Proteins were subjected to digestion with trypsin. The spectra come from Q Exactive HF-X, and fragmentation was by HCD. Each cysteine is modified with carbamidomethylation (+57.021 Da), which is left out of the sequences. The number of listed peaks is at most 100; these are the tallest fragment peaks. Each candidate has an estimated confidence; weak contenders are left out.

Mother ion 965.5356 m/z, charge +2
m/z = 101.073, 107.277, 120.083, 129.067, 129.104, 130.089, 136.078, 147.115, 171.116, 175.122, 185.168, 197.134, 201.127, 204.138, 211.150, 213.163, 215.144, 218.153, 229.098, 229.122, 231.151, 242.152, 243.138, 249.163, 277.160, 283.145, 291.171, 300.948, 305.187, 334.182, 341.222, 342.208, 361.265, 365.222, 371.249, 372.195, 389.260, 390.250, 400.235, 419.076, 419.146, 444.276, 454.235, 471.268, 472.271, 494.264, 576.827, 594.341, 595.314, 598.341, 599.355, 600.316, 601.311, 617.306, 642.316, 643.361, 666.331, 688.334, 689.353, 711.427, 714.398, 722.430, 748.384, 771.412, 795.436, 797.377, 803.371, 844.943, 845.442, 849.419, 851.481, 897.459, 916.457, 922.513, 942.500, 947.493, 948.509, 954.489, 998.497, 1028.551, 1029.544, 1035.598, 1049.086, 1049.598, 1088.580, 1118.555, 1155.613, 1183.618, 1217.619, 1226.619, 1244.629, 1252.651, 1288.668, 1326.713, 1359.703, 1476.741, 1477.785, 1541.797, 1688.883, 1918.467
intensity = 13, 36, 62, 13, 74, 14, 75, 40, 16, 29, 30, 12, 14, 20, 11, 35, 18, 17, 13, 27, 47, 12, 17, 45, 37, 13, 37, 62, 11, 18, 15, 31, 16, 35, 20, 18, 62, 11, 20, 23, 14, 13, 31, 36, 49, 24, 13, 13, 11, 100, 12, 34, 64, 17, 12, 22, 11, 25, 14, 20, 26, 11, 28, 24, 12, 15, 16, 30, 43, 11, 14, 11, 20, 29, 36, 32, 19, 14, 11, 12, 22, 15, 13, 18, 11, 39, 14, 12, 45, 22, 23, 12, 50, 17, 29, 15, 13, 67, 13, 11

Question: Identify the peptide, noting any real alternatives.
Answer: KLFPSLSQLLDAYYSGK, probability 99%

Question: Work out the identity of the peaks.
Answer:
imm(Q) 101.073
imm(F) 120.083
y1-H2O 129.104
y1-NH3 130.089
imm(Y) 136.078
y1 147.115
y2 204.138
y3 291.171
int. LLD 342.208
a3 361.265
b3-H2O 371.249
b3 389.260
y4 454.235
y5 617.306
y6 688.334
y14 2+ 771.412
y7 803.371
y15 2+ 844.943
y15 2+ iso1 845.442
y8 916.457
y9 1029.544
y11-H2O 1226.619
y11 1244.629
y14 1541.797
y15 1688.883

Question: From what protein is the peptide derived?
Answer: Rqc2 homolog RqcH (rqcH, A0AAW9JNA7, Carnobacterium maltaromaticum), residues 265 to 281.

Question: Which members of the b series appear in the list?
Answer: b3.

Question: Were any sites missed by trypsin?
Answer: The number of missed sites is 1: after K1.

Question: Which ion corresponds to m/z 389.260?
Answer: The signal at m/z 389.260 corresponds to b3, namely the first 3 residues (KLF), charge 1+.